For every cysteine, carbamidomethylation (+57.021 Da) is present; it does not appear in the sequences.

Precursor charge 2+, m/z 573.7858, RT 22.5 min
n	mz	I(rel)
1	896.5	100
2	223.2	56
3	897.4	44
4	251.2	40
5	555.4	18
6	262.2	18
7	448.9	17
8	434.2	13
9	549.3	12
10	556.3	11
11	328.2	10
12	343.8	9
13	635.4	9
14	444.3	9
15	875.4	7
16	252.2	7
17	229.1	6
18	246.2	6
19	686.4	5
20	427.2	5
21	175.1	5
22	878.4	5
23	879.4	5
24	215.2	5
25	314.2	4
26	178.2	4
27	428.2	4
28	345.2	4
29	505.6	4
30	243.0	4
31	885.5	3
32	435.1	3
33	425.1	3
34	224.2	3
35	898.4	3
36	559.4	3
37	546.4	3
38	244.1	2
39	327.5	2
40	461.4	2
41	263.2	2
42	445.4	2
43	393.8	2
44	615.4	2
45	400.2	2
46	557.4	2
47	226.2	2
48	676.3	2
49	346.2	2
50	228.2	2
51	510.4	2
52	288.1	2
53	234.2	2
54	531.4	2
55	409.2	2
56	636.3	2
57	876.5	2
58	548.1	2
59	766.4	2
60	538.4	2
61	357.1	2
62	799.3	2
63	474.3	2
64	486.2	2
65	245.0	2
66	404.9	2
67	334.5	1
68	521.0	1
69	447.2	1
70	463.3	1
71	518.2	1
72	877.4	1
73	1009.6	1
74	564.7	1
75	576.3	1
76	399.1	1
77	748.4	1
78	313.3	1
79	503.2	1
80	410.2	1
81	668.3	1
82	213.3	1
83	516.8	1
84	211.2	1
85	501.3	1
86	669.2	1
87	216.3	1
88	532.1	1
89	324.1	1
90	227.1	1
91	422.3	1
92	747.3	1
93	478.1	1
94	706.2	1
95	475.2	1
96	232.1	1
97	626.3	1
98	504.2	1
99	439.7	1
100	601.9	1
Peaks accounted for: y1 +R at 175.1; y2 +S at 262.2; y4 +GD at 434.2; y5 +N(+0.98) at 549.3; y6 +H at 686.4; y6^2+ at 343.8; y8 +PL at 896.5; y8^2+ at 448.9; b2 +HI at 251.2; b4 +PL at 461.4; b8 at 885.5; y8-18 at 878.4; b4-17 at 444.3; a2 at 223.2; y4 isotope at 435.1; b4-17 isotope at 445.4; y8 isotope at 897.4
Rank 1: HIPLHN(+0.98)GDSR
Reliability: 0.98
Competing matches: none close
Molecular formula: C48H75N17O16
Theoretical neutral mass: 1145.5578 Da
Bonds covered: 6 of 9
Measured neutral mass: 1145.557 Da
Order taken from the database: H1-I2, P3-L4, G7-D8

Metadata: The digestion used trypsin. The spectra come from Orbitrap Fusion Lumos, and fragmentation was by HCD. Fragments were measured at unit resolution, so match them within 0.5 m/z.